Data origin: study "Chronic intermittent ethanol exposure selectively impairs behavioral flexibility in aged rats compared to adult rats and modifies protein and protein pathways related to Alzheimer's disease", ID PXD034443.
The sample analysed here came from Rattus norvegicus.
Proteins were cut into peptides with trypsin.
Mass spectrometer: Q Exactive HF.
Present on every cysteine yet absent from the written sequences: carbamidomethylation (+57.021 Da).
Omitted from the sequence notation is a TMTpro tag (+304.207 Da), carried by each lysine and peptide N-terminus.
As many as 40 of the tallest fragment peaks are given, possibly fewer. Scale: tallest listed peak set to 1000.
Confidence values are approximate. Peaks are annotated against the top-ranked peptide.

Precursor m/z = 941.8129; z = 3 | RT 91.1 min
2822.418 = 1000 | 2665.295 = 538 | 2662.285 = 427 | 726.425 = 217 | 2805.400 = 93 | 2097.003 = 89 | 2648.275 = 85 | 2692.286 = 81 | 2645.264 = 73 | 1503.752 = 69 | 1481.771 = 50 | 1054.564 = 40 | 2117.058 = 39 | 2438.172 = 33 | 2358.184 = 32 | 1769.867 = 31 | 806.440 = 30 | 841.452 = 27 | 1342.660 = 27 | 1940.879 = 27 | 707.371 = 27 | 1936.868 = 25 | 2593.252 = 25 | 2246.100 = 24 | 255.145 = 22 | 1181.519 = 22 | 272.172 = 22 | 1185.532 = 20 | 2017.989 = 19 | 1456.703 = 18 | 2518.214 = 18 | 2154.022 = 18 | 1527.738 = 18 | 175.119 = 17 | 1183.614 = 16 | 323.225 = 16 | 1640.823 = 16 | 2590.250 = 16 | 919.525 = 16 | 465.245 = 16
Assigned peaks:
y1: 175.119
y2-NH3: 255.145
y2: 272.172
b1: 465.245
b3: 707.371
y7: 726.425
b4: 806.440
y8: 841.452
b5: 919.525
y10: 1054.564
y11: 1183.614
b9: 1342.660
b10: 1456.703
y14: 1481.771
b11: 1527.738
b12: 1640.823
b13: 1769.867
y19: 2017.989
y20: 2117.058
y21: 2246.100
Likeliest peptide: CLEVLQASDNALENVDGVANLPR plus a sodium ion in place of a proton (+21.982 Da), site not determined
How sure: fairly high
From protein: Geranylgeranyl transferase type-2 subunit alpha (Rabggta, Q08602); Neutral mass: 2822.417 Da